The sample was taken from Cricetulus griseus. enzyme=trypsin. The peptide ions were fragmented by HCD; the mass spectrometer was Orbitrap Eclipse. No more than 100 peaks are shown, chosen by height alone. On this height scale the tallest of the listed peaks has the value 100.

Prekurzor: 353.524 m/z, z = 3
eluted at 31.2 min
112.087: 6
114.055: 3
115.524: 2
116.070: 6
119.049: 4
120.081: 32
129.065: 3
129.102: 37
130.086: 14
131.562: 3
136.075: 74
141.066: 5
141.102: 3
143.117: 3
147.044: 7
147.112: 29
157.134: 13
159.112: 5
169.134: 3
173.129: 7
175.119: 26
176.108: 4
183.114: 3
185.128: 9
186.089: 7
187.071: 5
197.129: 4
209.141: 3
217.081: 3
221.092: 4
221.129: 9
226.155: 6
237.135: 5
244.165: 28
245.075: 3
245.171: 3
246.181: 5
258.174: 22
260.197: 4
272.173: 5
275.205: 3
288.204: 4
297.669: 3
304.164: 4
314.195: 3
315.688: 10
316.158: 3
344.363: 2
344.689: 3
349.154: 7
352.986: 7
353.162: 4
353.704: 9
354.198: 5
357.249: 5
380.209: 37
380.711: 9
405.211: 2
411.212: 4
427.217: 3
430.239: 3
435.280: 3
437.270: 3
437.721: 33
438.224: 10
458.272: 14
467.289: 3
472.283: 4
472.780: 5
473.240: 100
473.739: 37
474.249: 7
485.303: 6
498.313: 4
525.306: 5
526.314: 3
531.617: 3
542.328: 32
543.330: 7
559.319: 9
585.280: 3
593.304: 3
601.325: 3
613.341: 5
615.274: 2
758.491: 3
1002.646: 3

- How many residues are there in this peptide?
  Peptide length = 9 residues.

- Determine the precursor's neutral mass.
  Mass (neutral) 1057.550 Da, computed as (m/z − 1.00728) × 3.

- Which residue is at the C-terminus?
  Residue: arginine (R).

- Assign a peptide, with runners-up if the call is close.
  1. IADEDALRR [very high]

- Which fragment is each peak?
    175.119 y1+
  258.174 y4++
  315.688 y5++
  380.209 y6++
  437.721 y7++
  473.240 y8++
  185.128 b2+
  314.195 y2-NH3+
  498.313 y4-NH3+
  613.341 y5-NH3+
  157.134 a2+
  112.087 R-NH3 immonium
  380.711 y6++ 13C
  438.224 y7++ 13C
  473.739 y8++ 13C

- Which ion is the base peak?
  The peak at m/z 473.240 belongs to y8++, i.e. the last 8 residues (ADEDALRR), charge 2+.

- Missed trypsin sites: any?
  1, on the C-terminal side of R8.

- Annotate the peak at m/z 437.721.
  It is y7++ at m/z 437.721: the last 7 residues (DEDALRR), charge 2+.